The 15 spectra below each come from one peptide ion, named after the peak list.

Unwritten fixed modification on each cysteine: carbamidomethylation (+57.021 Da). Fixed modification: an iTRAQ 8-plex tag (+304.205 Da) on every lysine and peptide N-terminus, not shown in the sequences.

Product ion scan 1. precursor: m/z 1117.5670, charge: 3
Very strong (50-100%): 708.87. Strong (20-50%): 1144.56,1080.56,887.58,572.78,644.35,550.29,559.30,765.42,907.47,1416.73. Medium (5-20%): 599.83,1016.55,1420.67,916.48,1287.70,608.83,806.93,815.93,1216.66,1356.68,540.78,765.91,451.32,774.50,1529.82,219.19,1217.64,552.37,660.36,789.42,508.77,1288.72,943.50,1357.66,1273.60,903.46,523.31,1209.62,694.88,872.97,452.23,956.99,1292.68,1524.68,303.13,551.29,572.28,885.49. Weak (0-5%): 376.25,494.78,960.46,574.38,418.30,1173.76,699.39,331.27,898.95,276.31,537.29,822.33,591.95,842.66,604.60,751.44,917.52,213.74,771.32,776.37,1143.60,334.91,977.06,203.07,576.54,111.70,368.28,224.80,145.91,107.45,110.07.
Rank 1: AFHENLTVAEITNSVFEPSNM(ox)M(ox)TK, 99%
Bond coverage: 19 of 23; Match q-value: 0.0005; Measured neutral mass: 3349.679 Da
Fragment assignments:
- y1, 451.32
- y2, 552.37
- y3, 699.39
- y7, 1144.56
- y7++, 572.78
- y8, 1273.60
- y9, 1420.67
- b1, 376.25
- b2, 523.31
- b4, 789.42
- b5, 903.46
- b5++, 452.23
- b6, 1016.55
- b6++, 508.77
- b7++, 559.30
- b8, 1216.66
- b8++, 608.83
- b9, 1287.70
- b9++, 644.35
- b10, 1416.73
- b10++, 708.87
- b11, 1529.82
- b11++, 765.42
- b12++, 815.93
- b13++, 872.97
- b14++, 916.48
- y7-CH4SO, 1080.56
- y7-CH4SO++, 540.78
- y9-CH4SO, 1356.68
- b7-H2O++, 550.29
- b8-H2O++, 599.83
- b12-H2O++, 806.93
- b14-H2O++, 907.47
- b15-H2O++, 956.99
- b18-H2O++, 1143.60
- internal-TNS, 303.13
- Imm-H, 110.07

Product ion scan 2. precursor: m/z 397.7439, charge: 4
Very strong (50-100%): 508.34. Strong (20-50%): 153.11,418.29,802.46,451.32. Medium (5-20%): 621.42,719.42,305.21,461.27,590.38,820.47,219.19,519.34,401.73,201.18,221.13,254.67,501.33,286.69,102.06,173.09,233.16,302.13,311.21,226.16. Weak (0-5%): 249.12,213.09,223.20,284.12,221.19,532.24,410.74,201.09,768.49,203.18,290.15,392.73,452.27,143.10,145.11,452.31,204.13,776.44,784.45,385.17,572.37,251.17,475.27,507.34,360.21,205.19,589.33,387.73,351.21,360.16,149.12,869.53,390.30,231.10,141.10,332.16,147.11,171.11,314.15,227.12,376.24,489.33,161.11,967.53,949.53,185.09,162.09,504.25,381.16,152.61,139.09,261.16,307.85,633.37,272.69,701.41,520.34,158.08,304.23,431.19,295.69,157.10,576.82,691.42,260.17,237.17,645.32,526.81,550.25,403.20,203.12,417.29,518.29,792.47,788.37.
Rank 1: LTAETFLGK, 99%
Bond coverage: 8 of 8; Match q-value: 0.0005; Measured neutral mass: 1586.946 Da
Fragment assignments:
- y1, 451.32
- y1++, 226.16
- y2, 508.34
- y2++, 254.67
- y3, 621.42
- y3++, 311.21
- y4, 768.49
- y5, 869.53
- b1, 418.29
- b2, 519.34
- b3, 590.38
- b4, 719.42
- b5, 820.47
- b6, 967.53
- b2-H2O, 501.33
- b3-H2O, 572.37
- b4-H2O, 701.41
- b5-H2O, 802.46
- b6-H2O, 949.53
- a1, 390.30
- a5, 792.47
- internal-LG, 171.11
- internal-TA, 173.09
- internal-AE, 201.09
- internal-ET-H2O, 213.09
- internal-TF-CO, 221.13
- internal-ET, 231.10
- internal-FL-CO, 233.16
- internal-TF, 249.12
- internal-FL, 261.16
- internal-TAE-H2O, 284.12
- internal-TAE, 302.13
- Imm-E, 102.06
- intact tag, 305.21

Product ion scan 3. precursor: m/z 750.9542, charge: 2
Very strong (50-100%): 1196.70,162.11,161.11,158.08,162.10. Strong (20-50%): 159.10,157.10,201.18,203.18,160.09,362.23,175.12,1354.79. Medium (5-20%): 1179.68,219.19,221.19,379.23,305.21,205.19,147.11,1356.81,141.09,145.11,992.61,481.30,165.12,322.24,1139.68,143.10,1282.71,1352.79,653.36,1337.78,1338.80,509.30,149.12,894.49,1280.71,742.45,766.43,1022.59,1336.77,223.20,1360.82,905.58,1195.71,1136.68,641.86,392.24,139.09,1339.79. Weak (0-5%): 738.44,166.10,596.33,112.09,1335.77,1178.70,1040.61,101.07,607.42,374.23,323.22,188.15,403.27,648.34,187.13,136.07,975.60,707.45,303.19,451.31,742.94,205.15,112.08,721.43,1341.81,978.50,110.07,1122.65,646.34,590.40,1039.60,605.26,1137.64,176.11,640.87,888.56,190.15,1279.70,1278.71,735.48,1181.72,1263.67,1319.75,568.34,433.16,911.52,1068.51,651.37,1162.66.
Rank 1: GFSGLQKR, 90%
Bond coverage: 7 of 7; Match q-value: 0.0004; Measured neutral mass: 1499.894 Da
Fragment assignments:
- y1, 175.12
- y2, 607.42
- y3, 735.48
- y5, 905.58
- y6, 992.61
- y7, 1139.68
- b1, 362.23
- b2, 509.30
- b3, 596.33
- b4, 653.36
- b5, 766.43
- b6, 894.49
- y2-NH3, 590.40
- y5-NH3, 888.56
- y7-NH3, 1122.65
- a2, 481.30
- a3, 568.34
- a5, 738.44
- prec-NH3++, 742.45
- Imm-Q, 101.07
- Imm-R-NH3, 112.09
- intact tag, 305.21

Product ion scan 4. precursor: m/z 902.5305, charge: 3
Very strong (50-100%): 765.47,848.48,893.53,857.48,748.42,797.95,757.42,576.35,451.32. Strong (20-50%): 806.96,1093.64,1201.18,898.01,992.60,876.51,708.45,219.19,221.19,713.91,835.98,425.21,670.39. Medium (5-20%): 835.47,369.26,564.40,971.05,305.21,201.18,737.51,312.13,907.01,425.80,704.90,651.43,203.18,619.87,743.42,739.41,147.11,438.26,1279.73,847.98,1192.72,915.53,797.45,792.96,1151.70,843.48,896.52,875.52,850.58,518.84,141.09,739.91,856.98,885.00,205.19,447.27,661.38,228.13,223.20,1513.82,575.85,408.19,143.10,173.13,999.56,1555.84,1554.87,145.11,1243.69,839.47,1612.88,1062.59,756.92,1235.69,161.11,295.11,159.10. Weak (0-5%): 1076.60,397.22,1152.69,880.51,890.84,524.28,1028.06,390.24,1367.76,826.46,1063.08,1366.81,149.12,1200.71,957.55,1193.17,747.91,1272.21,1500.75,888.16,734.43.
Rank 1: KIWDSTSSVTVQGGSLK, 99%
Bond coverage: 16 of 16; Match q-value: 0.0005; Measured neutral mass: 2704.570 Da
Fragment assignments:
- y1, 451.32
- y2, 564.40
- y3, 651.43
- y4, 708.45
- y5, 765.47
- y6, 893.53
- y6++, 447.27
- y7, 992.60
- y8, 1093.64
- y9, 1192.72
- y10, 1279.73
- y13, 1554.87
- b1, 737.51
- b1++, 369.26
- b2, 850.58
- b2++, 425.80
- b3++, 518.84
- b4, 1151.70
- b4++, 576.35
- b5++, 619.87
- b6++, 670.39
- b7++, 713.91
- b8, 1513.82
- b8++, 757.42
- b9++, 806.96
- b10++, 857.48
- b11++, 907.01
- b12++, 971.05
- b13++, 999.56
- b14++, 1028.06
- y6-H2O, 875.52
- y6-NH3, 876.51
- y6-H2O++, 438.26
- y8-NH3, 1076.60
- b6-H2O++, 661.38
- b7-H2O++, 704.90
- b8-H2O++, 748.42
- b9-H2O++, 797.95
- b10-H2O++, 848.48
- b11-H2O++, 898.01
- b15-H2O++, 1062.59
- b15-NH3++, 1063.08
- prec-H2O+++, 896.52
- internal-VQ, 228.13
- intact tag, 305.21

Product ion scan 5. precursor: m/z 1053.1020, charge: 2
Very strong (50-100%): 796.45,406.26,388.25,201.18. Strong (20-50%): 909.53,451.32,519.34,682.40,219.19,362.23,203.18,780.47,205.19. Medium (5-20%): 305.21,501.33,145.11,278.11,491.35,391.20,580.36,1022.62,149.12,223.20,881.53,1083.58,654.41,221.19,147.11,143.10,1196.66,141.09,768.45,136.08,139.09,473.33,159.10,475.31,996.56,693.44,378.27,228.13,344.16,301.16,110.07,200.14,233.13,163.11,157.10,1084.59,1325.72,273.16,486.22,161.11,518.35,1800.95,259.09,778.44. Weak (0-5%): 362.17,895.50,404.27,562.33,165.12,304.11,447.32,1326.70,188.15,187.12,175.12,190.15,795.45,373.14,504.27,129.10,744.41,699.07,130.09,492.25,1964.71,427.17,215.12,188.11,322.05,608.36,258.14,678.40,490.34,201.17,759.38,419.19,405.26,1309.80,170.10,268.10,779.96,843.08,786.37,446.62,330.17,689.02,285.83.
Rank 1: TIYNIISTDSLEK, 99%
Bond coverage: 11 of 12; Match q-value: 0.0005; Measured neutral mass: 2104.189 Da
Fragment assignments:
- y1, 451.32
- y2, 580.36
- y3, 693.44
- y4, 780.47
- y5, 895.50
- y7, 1083.58
- y8, 1196.66
- b1, 406.26
- b2, 519.34
- b3, 682.40
- b4, 796.45
- b5, 909.53
- b6, 1022.62
- b9, 1325.72
- b2-H2O, 501.33
- b4-H2O, 778.44
- a1, 378.27
- a2, 491.35
- a3, 654.41
- a4, 768.45
- a5, 881.53
- internal-NI-CO, 200.14
- internal-NI, 228.13
- internal-YN, 278.11
- internal-STD, 304.11
- internal-SLE, 330.17
- internal-IYN, 391.20
- Imm-Y, 136.08
- intact tag, 305.21

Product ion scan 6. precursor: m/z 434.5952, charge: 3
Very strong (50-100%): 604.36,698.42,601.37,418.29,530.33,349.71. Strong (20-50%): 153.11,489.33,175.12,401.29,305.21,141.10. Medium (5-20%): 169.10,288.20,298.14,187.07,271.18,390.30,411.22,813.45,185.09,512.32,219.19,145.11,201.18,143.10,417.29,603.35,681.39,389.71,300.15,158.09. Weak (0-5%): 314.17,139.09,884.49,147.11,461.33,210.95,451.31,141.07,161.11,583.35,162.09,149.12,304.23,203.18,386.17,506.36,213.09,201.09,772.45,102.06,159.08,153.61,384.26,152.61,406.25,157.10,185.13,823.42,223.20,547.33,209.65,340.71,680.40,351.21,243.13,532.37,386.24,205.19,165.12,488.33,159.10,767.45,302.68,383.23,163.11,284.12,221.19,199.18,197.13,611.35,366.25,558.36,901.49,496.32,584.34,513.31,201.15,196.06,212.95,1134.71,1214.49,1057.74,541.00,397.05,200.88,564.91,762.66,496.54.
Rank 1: LADPAELLR, 99%
Bond coverage: 8 of 8; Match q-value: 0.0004; Measured neutral mass: 1300.764 Da
Fragment assignments:
- y1, 175.12
- y2, 288.20
- y3, 401.29
- y3++, 201.15
- y4, 530.33
- y5, 601.37
- y6, 698.42
- y6++, 349.71
- y7, 813.45
- y8, 884.49
- b1, 418.29
- b2, 489.33
- b3, 604.36
- b5, 772.45
- b6, 901.49
- y1-NH3, 158.09
- y2-NH3, 271.18
- y3-NH3, 384.26
- y4-H2O, 512.32
- y4-NH3, 513.31
- y5-H2O, 583.35
- y5-NH3, 584.34
- y6-H2O, 680.40
- y6-NH3, 681.39
- y6-H2O++, 340.71
- a1, 390.30
- a2, 461.33
- internal-PA-CO, 141.10
- internal-AD-CO, 159.08
- internal-PA, 169.10
- internal-DP-CO, 185.09
- internal-AD, 187.07
- internal-AE, 201.09
- internal-DP, 213.09
- internal-EL, 243.13
- internal-ADP, 284.12
- internal-PAE, 298.14
- internal-AEL, 314.17
- internal-PAEL, 411.22
- Imm-E, 102.06
- intact tag, 305.21

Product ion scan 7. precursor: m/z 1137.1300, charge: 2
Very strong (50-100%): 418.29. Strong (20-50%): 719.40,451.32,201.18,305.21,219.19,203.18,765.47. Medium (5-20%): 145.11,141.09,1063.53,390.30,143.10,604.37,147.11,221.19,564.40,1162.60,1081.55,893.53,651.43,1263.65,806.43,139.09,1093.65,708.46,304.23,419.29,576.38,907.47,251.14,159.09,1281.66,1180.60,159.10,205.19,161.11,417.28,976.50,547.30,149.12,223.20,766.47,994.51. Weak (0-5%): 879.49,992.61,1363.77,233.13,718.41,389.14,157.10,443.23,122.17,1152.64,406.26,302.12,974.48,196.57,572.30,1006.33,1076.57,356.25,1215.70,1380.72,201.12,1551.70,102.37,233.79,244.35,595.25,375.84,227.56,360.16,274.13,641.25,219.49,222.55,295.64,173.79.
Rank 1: IWDSTSSVTVQGGSLK, 99%
Bond coverage: 14 of 15; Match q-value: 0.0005; Measured neutral mass: 2272.245 Da
Fragment assignments:
- y1, 451.32
- y2, 564.40
- y3, 651.43
- y4, 708.46
- y5, 765.47
- y6, 893.53
- y8, 1093.65
- b1, 418.29
- b2, 604.37
- b3, 719.40
- b4, 806.43
- b6, 994.51
- b7, 1081.55
- b8, 1180.60
- b9, 1281.66
- b10, 1380.72
- b6-H2O, 976.50
- b7-H2O, 1063.53
- b8-H2O, 1162.60
- b9-H2O, 1263.65
- a1, 390.30
- a2, 576.38
- internal-VT, 201.12
- internal-WDS, 389.14
- Imm-W, 159.09
- intact tag, 305.21

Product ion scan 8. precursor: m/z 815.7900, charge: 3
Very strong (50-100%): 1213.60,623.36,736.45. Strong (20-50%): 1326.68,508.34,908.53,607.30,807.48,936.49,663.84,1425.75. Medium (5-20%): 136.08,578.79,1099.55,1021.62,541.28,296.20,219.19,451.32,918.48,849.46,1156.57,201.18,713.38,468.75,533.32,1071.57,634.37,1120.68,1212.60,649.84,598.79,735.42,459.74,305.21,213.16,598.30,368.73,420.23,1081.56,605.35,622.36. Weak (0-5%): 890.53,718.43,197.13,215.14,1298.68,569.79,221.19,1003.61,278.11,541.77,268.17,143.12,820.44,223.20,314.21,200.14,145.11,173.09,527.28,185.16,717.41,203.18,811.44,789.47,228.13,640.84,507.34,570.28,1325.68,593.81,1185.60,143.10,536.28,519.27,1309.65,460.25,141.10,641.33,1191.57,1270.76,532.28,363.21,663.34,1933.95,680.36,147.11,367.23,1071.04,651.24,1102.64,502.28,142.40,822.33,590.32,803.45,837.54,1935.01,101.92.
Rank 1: DLTTNSYGGIVLTALNGK, 90%
Bond coverage: 13 of 17; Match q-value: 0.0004; Measured neutral mass: 2444.348 Da
Fragment assignments:
- y1, 451.32
- y2, 508.34
- b1, 420.23
- b2, 533.32
- b3, 634.37
- b4, 735.42
- b5, 849.46
- b6, 936.49
- b7, 1099.55
- b8, 1156.57
- b9, 1213.60
- b10, 1326.68
- b11, 1425.75
- y3-NH3, 605.35
- y4-NH3, 718.43
- y5-NH3, 789.47
- y6-NH3, 890.53
- y7-NH3, 1003.61
- b4-H2O, 717.41
- b6-H2O, 918.48
- b10-NH3, 1309.65
- a9, 1185.60
- a10, 1298.68
- internal-GGI, 228.13
- internal-YGG, 278.11
- internal-VLT-H2O, 296.20
- internal-VLT, 314.21
- Imm-Y, 136.08
- intact tag, 305.21

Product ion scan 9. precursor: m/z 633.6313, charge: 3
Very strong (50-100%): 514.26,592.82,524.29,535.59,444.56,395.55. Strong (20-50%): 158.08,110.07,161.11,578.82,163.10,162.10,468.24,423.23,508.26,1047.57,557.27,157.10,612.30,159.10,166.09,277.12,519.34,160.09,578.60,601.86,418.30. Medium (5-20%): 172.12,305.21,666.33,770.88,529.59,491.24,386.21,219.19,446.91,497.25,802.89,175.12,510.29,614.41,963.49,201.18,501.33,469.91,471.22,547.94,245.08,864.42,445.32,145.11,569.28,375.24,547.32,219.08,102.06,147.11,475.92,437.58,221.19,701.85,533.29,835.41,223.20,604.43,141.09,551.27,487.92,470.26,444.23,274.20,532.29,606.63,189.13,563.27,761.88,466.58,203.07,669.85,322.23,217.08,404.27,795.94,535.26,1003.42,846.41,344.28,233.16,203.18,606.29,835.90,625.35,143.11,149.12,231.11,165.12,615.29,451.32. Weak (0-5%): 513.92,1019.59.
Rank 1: RVQETEHM(ox)ASDEF, 99%
Bond coverage: 6 of 12; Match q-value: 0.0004; Measured neutral mass: 1897.872 Da
Fragment assignments:
- y1, 166.09
- b6, 1047.57
- b6++, 524.29
- b7++, 592.82
- b8++, 666.33
- b9++, 701.85
- b11++, 802.89
- y2-H2O, 277.12
- prec-CH4SO+++, 612.30
- Imm-E, 102.06
- Imm-H, 110.07
- intact tag, 305.21

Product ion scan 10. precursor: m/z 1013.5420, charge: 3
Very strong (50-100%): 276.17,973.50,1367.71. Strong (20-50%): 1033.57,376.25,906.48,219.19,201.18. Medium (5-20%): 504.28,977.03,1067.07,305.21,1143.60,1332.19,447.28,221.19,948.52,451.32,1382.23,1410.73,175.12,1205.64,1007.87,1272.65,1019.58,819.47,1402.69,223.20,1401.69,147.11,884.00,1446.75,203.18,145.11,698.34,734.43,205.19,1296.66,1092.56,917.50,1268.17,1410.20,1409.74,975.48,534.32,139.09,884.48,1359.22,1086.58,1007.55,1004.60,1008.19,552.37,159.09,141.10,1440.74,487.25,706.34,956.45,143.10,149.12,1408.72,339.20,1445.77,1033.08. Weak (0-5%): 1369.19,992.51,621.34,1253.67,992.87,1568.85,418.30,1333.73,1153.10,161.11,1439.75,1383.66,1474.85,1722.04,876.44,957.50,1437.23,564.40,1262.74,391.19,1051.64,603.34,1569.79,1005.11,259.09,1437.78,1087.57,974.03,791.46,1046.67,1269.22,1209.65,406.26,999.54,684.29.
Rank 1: AASSLGDWLKEEGIPGLSDIDTR, 99%
Bond coverage: 20 of 22; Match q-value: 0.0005; Measured neutral mass: 3037.604 Da
Fragment assignments:
- y1, 175.12
- y2, 276.17
- y3, 391.19
- y4, 504.28
- y6, 706.34
- y8, 876.44
- y9, 973.50
- y9++, 487.25
- y10, 1086.58
- y11, 1143.60
- y12, 1272.65
- y13, 1401.69
- y14++, 917.50
- y15++, 974.03
- y16++, 1067.07
- y18++, 1153.10
- y19++, 1209.65
- y21++, 1296.66
- y22++, 1332.19
- b1, 376.25
- b2, 447.28
- b3, 534.32
- b4, 621.34
- b5, 734.43
- b6, 791.46
- b7, 906.48
- b8, 1092.56
- b9, 1205.64
- b10++, 819.47
- b11++, 884.00
- b12++, 948.52
- b13++, 977.03
- b14++, 1033.57
- b19++, 1268.17
- b21++, 1382.23
- y9-NH3, 956.45
- y13-H2O, 1383.66
- b4-H2O, 603.34
- prec-H2O+++, 1007.55
- prec-NH3+++, 1007.87
- internal-EE, 259.09
- Imm-W, 159.09
- intact tag, 305.21
- y13 isotope, 1402.69

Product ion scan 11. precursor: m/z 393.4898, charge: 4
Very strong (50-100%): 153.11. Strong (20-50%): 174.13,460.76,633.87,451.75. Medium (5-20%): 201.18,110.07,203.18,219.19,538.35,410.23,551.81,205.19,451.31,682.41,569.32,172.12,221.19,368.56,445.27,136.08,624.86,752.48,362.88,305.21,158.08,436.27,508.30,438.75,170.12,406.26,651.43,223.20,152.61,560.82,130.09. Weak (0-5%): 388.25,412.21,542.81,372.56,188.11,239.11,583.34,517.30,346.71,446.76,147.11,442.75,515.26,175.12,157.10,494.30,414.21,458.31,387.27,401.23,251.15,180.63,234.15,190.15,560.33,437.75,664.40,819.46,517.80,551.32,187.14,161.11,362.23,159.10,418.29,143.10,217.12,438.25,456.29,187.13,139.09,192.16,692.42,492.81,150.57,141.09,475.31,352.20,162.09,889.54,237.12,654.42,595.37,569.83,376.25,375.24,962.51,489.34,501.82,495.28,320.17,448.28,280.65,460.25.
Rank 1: TYIHTISK, 99%
Bond coverage: 7 of 7; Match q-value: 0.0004; Measured neutral mass: 1569.930 Da
Fragment assignments:
- y1, 451.31
- y2, 538.35
- y3, 651.43
- y4, 752.48
- y5, 889.54
- y5++, 445.27
- y6++, 501.82
- y7++, 583.34
- b1, 406.26
- b2, 569.32
- b3, 682.41
- b4, 819.46
- b4++, 410.23
- b5++, 460.76
- b6++, 517.30
- b7++, 560.82
- y5-H2O++, 436.27
- y6-H2O++, 492.81
- b2-H2O, 551.32
- b3-H2O, 664.40
- b4-H2O++, 401.23
- b5-H2O++, 451.75
- b6-H2O++, 508.30
- b7-H2O++, 551.81
- a3, 654.42
- internal-YIH, 414.21
- internal-YIHT, 515.26
- Imm-H, 110.07
- Imm-Y, 136.08
- intact tag, 305.21

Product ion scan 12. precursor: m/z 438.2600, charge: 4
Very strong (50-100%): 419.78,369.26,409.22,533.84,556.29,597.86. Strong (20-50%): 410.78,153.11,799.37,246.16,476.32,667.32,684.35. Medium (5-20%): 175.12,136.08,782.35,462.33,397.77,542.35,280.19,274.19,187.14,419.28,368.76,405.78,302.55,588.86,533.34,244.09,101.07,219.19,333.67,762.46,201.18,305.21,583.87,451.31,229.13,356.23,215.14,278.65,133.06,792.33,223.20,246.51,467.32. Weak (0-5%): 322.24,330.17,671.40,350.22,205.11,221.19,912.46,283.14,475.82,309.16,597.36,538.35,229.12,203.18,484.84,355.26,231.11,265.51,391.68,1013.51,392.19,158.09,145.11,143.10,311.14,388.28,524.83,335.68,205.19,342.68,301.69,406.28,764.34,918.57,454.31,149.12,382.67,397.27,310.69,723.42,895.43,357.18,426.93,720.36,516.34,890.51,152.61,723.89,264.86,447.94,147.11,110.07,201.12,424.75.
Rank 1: KTLDQFYAR, 99%
Bond coverage: 8 of 8; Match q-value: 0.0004; Measured neutral mass: 1749.011 Da
Fragment assignments:
- y1, 175.12
- y2, 246.16
- y3, 409.22
- y3++, 205.11
- y4, 556.29
- y4++, 278.65
- y5, 684.35
- y5++, 342.68
- y6, 799.37
- y7, 912.46
- y8, 1013.51
- b1++, 369.26
- b2++, 419.78
- b3++, 476.32
- b4++, 533.84
- b5++, 597.86
- b6++, 671.40
- y1-NH3, 158.09
- y2-NH3, 229.13
- y3-NH3, 392.19
- y5-NH3, 667.32
- y6-NH3, 782.35
- y6-NH3++, 391.68
- y7-NH3, 895.43
- b2-H2O++, 410.78
- b3-H2O++, 467.32
- b4-H2O++, 524.83
- b5-H2O++, 588.86
- internal-TL-CO, 187.14
- internal-TL, 215.14
- internal-DQ, 244.09
- internal-FY-CO, 283.14
- internal-FY, 311.14
- internal-TLD, 330.17
- Imm-Q, 101.07
- Imm-Y, 136.08
- intact tag, 305.21

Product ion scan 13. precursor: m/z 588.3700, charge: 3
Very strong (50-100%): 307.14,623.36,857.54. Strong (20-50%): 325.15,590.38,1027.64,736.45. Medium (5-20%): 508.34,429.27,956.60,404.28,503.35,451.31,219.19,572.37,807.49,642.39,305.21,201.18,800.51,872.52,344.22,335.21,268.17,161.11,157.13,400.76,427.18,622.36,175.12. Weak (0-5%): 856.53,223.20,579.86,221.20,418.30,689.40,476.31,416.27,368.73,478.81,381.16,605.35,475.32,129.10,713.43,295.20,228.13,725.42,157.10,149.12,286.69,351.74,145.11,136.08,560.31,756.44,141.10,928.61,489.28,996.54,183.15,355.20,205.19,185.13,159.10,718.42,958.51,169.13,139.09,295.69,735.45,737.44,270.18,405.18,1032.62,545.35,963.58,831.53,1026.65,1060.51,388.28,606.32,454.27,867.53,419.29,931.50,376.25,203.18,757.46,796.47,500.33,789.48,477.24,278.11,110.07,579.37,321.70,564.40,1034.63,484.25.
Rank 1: VVSPLGVAIDGK, 99%
Bond coverage: 10 of 11; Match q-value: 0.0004; Measured neutral mass: 1762.088 Da
Fragment assignments:
- y1, 451.31
- y2, 508.34
- y3, 623.36
- y4, 736.45
- y4++, 368.73
- y5, 807.49
- y7, 963.58
- b1, 404.28
- b2, 503.35
- b3, 590.38
- b5, 800.51
- b6, 857.54
- b7, 956.60
- b8, 1027.64
- y3-H2O, 605.35
- y5-H2O, 789.48
- y10-NH3++, 622.36
- b3-H2O, 572.37
- a7, 928.61
- internal-GV-CO, 129.10
- internal-GV, 157.10
- internal-AI-CO, 157.13
- internal-AI, 185.13
- internal-GVA, 228.13
- internal-PLG, 268.17
- internal-LGV, 270.18
- internal-SPLG, 355.20

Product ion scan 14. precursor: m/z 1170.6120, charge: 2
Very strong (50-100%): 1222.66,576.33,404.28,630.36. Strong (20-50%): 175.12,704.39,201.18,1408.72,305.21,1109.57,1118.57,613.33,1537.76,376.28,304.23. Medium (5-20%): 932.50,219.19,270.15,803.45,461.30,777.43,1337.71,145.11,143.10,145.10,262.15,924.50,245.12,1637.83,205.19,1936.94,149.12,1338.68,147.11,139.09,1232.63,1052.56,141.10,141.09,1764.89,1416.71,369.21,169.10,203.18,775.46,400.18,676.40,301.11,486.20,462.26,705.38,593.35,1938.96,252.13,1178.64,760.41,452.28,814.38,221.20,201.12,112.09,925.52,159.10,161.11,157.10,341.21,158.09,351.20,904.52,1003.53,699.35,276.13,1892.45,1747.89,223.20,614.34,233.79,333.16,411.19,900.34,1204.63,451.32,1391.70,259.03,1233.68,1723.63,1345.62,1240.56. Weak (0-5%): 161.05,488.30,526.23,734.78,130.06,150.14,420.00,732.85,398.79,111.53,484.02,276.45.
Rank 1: VGDQVEADLGGAFFPATVSR, 99%
Bond coverage: 16 of 19; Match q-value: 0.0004; Measured neutral mass: 2339.209 Da
Fragment assignments:
- y1, 175.12
- y2, 262.15
- y4, 462.26
- y6, 630.36
- y7, 777.43
- y8, 924.50
- y10, 1052.56
- y11, 1109.57
- y12, 1222.66
- y13, 1337.71
- y14, 1408.72
- y15, 1537.76
- y17, 1764.89
- y19, 1936.94
- b1, 404.28
- b2, 461.30
- b3, 576.33
- b4, 704.39
- b5, 803.45
- b6, 932.50
- b7, 1003.53
- b8, 1118.57
- b12, 1416.71
- y1-NH3, 158.09
- y2-NH3, 245.12
- y6-NH3, 613.33
- y7-NH3, 760.41
- y12-H2O, 1204.63
- y14-NH3, 1391.70
- y17-NH3, 1747.89
- a1, 376.28
- a5, 775.46
- internal-PA-CO, 141.10
- internal-PA, 169.10
- internal-TV, 201.12
- internal-PAT-H2O, 252.13
- internal-PAT, 270.15
- internal-GAF, 276.13
- internal-GDQ, 301.11
- internal-PATV, 369.21
- internal-GDQV, 400.18
- Imm-R-NH3, 112.09
- intact tag, 305.21

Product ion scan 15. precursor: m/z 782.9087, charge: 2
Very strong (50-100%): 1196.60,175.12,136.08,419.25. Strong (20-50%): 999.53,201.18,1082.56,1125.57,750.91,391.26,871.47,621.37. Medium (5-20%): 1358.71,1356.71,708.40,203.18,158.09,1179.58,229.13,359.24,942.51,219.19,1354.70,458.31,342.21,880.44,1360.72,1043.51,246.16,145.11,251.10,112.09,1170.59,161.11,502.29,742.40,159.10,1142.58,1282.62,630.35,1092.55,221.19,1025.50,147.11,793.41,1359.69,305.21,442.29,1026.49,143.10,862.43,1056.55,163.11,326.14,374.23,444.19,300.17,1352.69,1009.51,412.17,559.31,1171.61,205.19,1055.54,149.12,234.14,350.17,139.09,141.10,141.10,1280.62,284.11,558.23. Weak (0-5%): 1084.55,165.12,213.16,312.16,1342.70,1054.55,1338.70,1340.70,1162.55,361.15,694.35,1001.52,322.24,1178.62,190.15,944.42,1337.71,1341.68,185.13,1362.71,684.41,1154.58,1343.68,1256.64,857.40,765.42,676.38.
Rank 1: NM(ox)GAYSYVLAR, 99%
Bond coverage: 10 of 10; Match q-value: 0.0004; Measured neutral mass: 1563.803 Da
Fragment assignments:
- y1, 175.12
- y2, 246.16
- y3, 359.24
- y4, 458.31
- y5, 621.37
- y6, 708.40
- y7, 871.47
- y8, 942.51
- y9, 999.53
- b1, 419.25
- b4, 694.35
- b5, 857.40
- y1-NH3, 158.09
- y2-NH3, 229.13
- y3-NH3, 342.21
- y10-CH4SO, 1082.56
- b2-CH4SO, 502.29
- b4-CH4SO, 630.35
- b5-CH4SO, 793.41
- b6-CH4SO, 880.44
- b7-CH4SO, 1043.51
- b8-CH4SO, 1142.58
- a1, 391.26
- prec-CH4SO++, 750.91
- internal-SYV, 350.17
- Imm-R-NH3, 112.09
- Imm-Y, 136.08

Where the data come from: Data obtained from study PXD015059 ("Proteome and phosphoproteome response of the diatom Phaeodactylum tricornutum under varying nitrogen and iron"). Sample from Phaeodactylum tricornutum. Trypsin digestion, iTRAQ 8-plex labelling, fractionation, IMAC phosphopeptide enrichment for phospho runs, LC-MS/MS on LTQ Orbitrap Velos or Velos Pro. Enzymatic digestion was performed using trypsin. The peptides were measured on LTQ Orbitrap Velos.